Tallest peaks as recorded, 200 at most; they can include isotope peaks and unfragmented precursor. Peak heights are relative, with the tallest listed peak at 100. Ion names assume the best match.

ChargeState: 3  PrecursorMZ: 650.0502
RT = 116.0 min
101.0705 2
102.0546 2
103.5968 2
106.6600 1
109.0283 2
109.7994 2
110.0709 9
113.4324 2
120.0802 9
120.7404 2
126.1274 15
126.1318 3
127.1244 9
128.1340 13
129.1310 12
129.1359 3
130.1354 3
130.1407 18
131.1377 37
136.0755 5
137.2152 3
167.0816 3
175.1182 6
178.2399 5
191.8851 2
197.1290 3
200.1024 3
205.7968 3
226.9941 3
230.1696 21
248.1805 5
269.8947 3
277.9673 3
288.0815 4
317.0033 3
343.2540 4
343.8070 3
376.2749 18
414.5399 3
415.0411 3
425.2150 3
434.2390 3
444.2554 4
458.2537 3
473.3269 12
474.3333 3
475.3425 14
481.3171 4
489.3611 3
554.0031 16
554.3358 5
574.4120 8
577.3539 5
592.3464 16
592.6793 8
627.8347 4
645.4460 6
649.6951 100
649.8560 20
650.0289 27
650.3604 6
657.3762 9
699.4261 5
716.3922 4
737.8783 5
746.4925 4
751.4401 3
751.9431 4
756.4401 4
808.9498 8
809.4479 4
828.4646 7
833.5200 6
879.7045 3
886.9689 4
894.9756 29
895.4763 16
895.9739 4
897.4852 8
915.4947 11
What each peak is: 101.0705 (Q immonium), 102.0546 (E immonium), 126.1274 (reporter ion), 126.1318 (reporter ion), 127.1244 (reporter ion), 128.1340 (reporter ion), 129.1310 (reporter ion), 129.1359 (reporter ion), 130.1354 (reporter ion), 130.1407 (reporter ion), 131.1377 (reporter ion), 230.1696 (tag ion), 343.2540 (b1), 376.2749 (y1), 475.3425 (y2), 574.4120 (y3), 645.4460 (y4), 699.4261 (b4), 746.4925 (y5), 828.4646 (b5), 833.5200 (y6), 897.4852 (b6-H2O), 915.4947 (b6)
Leading candidate: [TMT6plex]-ILDQESLSSTAVVK[TMT6plex] (prob. 99%)
Formula: C80[13C]8H152N18[15N]2O28
Precursor mass error: -0.3 ppm
Bonds covered: 10 of 13
Taxon: Felis catus
Precursor neutral mass: 1947.129 Da
Residues the ladder does not order: L2-Q4, L7-S8

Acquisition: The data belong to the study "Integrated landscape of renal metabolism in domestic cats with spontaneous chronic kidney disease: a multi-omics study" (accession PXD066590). The analysed material came from Felis catus. Conditions of this sample: material: kidney medulla. The digestion used trypsin. Instrument | Orbitrap Fusion Lumos.